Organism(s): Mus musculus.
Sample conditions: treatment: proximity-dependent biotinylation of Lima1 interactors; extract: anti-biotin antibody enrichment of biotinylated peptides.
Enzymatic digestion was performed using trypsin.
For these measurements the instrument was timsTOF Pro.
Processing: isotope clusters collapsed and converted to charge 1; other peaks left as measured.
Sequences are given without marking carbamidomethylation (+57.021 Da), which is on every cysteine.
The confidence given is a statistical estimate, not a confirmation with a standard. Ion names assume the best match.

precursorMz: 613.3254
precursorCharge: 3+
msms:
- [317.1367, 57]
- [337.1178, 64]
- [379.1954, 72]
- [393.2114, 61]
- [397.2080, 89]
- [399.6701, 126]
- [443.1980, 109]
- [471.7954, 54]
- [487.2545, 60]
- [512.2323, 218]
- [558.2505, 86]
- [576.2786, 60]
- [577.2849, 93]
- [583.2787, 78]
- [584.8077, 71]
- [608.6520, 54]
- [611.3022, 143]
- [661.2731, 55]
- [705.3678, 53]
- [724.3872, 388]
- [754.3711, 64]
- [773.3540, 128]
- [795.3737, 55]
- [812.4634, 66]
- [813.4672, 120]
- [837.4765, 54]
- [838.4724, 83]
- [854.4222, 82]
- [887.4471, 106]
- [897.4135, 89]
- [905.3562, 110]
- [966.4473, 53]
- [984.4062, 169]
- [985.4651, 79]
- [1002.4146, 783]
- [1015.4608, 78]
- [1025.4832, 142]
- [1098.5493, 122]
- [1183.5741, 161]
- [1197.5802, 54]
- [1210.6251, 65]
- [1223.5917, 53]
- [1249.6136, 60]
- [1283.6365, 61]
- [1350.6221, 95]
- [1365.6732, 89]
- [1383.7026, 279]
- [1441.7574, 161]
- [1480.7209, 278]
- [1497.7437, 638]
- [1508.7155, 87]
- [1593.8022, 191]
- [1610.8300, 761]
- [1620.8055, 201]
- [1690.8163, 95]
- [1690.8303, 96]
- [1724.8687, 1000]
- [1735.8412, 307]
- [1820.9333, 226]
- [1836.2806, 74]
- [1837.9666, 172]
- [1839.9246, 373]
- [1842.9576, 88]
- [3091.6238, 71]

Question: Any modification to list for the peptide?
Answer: None to report.

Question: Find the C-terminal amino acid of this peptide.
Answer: Lysine [K].

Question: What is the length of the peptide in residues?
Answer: Number of residues: 16.

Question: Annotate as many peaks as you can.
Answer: 397.2080 = y3+, 512.2323 = y4+, 611.3022 = y5+, 724.3872 = y6+, 837.4765 = y7+, 584.8077 = y10++, 1383.7026 = y12+, 1497.7437 = y13+, 1610.8300 = y14+, 1724.8687 = y15+, 1441.7574 = b13+, 379.1954 = y3-H2O+, 1480.7209 = y13-NH3+, 1593.8022 = y14-NH3+, 854.4222 = y15-NH3++, 1210.6251 = b11-NH3+, 1837.9666 = parent+

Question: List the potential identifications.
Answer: LNLNTNHGHILVDYSK, confident

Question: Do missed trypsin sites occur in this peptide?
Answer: No, none.

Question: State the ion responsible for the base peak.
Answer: That peak, m/z 1724.8687, is y15+: the last 15 residues (NLNTNHGHILVDYSK), charge 1+.

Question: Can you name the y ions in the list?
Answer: y3, y4, y5, y6, y7, y10, y12, y13, y14 and y15.

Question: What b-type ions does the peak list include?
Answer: b13.